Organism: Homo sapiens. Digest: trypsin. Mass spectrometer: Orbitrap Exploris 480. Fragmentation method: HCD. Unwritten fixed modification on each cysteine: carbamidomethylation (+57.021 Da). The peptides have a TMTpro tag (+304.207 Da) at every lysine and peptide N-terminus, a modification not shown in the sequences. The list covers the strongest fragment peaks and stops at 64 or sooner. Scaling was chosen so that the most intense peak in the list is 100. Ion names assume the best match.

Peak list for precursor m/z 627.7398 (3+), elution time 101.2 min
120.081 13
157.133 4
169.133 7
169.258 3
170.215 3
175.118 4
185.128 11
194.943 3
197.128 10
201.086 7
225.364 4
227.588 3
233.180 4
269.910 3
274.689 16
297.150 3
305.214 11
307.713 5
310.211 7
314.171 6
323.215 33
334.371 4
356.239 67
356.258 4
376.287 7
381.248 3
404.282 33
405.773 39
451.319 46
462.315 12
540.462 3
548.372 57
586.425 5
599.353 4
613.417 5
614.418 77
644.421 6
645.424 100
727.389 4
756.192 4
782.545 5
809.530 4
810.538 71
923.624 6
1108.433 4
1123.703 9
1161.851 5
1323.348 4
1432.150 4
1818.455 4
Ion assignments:
m/z 451.319: y1
m/z 548.372: y2
m/z 274.689: y2++
m/z 645.424: y3
m/z 323.215: y3++
m/z 404.282: b1
m/z 614.418: b3
m/z 810.538: b5
m/z 923.624: b6
m/z 1123.703: b8
m/z 376.287: a1
m/z 586.425: a3
m/z 782.545: a5
m/z 157.133: int(IA-CO)
m/z 169.133: int(PV-CO)
m/z 185.128: int(IA)
m/z 197.128: int(PV)
m/z 201.086: int(AE)
m/z 310.211: int(LPV)
m/z 314.171: int(IAE)
m/z 381.248: int(PVIA)
m/z 305.214: intact tag
Possible peptides: {"VPLPVIAELPPK": "99%"}
Theoretical neutral mass: 1880.1996 Da; Share of listed intensity explained: 70%; Precursor neutral mass: 1880.198 Da; Termini: one end was not made by the enzyme; Order not fixed by the main ion series: P2-L3, P4-V5, A7-E8